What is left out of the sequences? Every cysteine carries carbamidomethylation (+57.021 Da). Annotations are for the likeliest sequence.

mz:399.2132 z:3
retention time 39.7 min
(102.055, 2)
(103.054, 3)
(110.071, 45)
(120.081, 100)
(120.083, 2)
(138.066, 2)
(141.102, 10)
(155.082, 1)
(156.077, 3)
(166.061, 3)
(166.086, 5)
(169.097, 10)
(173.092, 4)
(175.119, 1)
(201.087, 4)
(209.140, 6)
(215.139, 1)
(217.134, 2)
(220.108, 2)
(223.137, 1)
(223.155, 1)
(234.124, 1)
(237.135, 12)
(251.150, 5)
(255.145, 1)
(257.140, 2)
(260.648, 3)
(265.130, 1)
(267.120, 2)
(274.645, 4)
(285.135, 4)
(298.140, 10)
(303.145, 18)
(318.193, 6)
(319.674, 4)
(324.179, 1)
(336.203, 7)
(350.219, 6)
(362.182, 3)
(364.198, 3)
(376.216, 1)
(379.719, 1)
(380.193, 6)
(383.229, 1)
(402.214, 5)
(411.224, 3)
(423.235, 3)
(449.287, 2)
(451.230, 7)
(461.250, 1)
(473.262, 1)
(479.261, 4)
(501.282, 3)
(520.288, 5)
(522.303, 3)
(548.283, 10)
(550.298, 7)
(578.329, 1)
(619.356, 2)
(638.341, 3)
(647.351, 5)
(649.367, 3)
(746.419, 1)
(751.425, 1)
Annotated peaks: 102.055 [Imm-E], 110.071 [Imm-H], 120.081 [Imm-F], 141.102 [internal PA-CO], 166.086 [y1], 169.097 [internal PA], 173.092 [internal AE-CO], 201.087 [internal AE], 209.140 [internal HV-CO], 217.134 [a2], 223.155 [internal LH-CO], 237.135 [internal HV], 251.150 [internal LH], 285.135 [y2-H2O], 298.140 [internal PAE], 303.145 [y2], 319.674 [y5 2+], 336.203 [internal HVV], 350.219 [internal LHV], 362.182 [internal ELH-H2O], 376.216 [y6 2+], 380.193 [internal ELH], 402.214 [y3], 411.224 [internal PAEL], 449.287 [internal LHVV], 451.230 [internal AELH], 473.262 [internal HVVH], 479.261 [internal ELHV], 501.282 [y4], 548.283 [internal PAELH], 638.341 [y5], 647.351 [internal PAELHV], 751.425 [y6]
Assignment: FPAELHVVHF (prob. 90%)
Mass error: -0.7 ppm | Share of listed intensity explained: 81% | Cleavages seen: 6 of 9 | Organism: Scylla paramamosain | Neutral mass: 1194.618 Da

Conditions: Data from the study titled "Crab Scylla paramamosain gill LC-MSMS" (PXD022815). The sample originates from Scylla paramamosain. Enzymatic digestion was performed using trypsin. Instrument used: Orbitrap Fusion Lumos. Fragmentation used: HCD.